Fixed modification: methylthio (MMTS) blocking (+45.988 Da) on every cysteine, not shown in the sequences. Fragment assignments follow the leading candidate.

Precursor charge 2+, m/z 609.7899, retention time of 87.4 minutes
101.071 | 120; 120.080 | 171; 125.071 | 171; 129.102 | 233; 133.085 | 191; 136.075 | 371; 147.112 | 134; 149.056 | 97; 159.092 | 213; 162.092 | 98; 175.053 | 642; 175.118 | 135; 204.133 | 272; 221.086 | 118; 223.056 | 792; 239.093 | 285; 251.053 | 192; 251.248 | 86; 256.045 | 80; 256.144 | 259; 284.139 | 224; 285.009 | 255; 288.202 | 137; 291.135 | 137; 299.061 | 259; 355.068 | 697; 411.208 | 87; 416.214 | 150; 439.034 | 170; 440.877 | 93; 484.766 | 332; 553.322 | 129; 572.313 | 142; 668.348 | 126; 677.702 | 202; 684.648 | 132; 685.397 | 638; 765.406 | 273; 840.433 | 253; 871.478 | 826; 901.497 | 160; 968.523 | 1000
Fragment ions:
m/z 129.102: y1-H2O
m/z 147.112: y1
m/z 159.092: imm. W
m/z 204.133: y2
m/z 223.056: a2
m/z 251.053: b2
m/z 256.144: int. PW-CO
m/z 284.139: int. PW
m/z 416.214: y4
m/z 484.766: y8(2+)
m/z 553.322: int. PWLR
m/z 572.313: y5
m/z 685.397: y6
m/z 765.406: int. PWLRPD
m/z 871.478: y7
m/z 968.523: y8
Candidate: TCPWLRPDGK - 99%
Matched intensity: 52%; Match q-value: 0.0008; Observed mass: 1217.565 Da; Order taken from the database: T1-C2, P7-D8

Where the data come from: Organism(s): Arabidopsis thaliana. Sample conditions: treatment: sulfur sufficient. The digesting enzyme was trypsin. Data were collected with HCD fragmentation on LTQ Orbitrap Velos.